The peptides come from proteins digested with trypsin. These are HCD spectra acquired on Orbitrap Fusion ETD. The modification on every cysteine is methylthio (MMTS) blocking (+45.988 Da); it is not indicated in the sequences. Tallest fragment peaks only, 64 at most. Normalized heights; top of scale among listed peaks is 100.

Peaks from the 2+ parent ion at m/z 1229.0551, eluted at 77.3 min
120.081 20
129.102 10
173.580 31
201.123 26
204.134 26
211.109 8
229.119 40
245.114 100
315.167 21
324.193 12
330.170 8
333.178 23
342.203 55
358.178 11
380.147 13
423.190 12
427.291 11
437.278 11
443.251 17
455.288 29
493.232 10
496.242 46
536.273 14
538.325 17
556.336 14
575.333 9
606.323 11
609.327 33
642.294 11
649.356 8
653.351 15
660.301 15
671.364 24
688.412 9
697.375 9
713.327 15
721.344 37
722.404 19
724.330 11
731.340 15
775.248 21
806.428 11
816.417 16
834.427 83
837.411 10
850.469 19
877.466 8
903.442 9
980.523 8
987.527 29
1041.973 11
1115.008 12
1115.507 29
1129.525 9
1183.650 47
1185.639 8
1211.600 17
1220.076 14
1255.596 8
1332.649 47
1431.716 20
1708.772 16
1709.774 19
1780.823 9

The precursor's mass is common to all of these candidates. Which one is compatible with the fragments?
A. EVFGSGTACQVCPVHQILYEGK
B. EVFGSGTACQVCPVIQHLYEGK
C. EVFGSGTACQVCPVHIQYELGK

The answer is A. The b and y ions that match come to 13 for A, 11 for B and 10 for C.

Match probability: 0.99
Assigned peaks:
- 204.134: y2
- 333.178: y3
- 496.242: y4
- 609.327: y5
- 722.404: y6
- 850.469: y7
- 987.527: y8
- 1183.650: y10
- 1332.649: y11
- 1431.716: y12
- 1708.772: y14
- 1115.008: y20++
- 229.119: b2
- 129.102: y1-H2O
- 315.167: y3-H2O
- 211.109: b2-H2O
- 358.178: b3-H2O
- 660.301: b7-H2O
- 731.340: b8-H2O
- 201.123: a2
- 575.333: PVHQI internal
- 688.412: PVHQIL internal
- 120.081: immonium F
- 1115.507: y20++ iso1
- 1709.774: y14 iso1